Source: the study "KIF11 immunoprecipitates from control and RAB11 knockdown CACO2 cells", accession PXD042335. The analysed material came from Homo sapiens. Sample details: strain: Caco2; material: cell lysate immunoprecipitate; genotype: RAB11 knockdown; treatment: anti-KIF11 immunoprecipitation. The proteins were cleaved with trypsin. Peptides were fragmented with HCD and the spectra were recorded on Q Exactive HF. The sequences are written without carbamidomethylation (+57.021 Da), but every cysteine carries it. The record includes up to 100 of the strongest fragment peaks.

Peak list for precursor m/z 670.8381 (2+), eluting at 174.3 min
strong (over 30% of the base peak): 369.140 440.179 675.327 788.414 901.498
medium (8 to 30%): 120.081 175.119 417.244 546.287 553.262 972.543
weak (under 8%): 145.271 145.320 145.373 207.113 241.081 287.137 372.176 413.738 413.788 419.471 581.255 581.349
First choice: [Gln->pyro-Glu]-QEQALLEEIER [confident]
Mods: cyclisation to pyroglutamate on the N-terminus
Theoretical neutral mass: 1339.6620 Da
Precursor mass error: -0.2 ppm
Explained intensity: 87%
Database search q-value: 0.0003
From protein: Plectin (PLEC, Q15149)
Location: 1387-1397
Precursor neutral mass: 1339.662 Da
Residues whose order the peaks leave open: Q1-E2, I9-E10
Ion assignments:
  175.119 y1
  241.081 b2
  287.137 y2-NH3
  369.140 b3
  372.176 internal LEE
  417.244 y3
  440.179 b4
  546.287 y4
  553.262 b5
  675.327 y5
  788.414 y6
  901.498 y7
  972.543 y8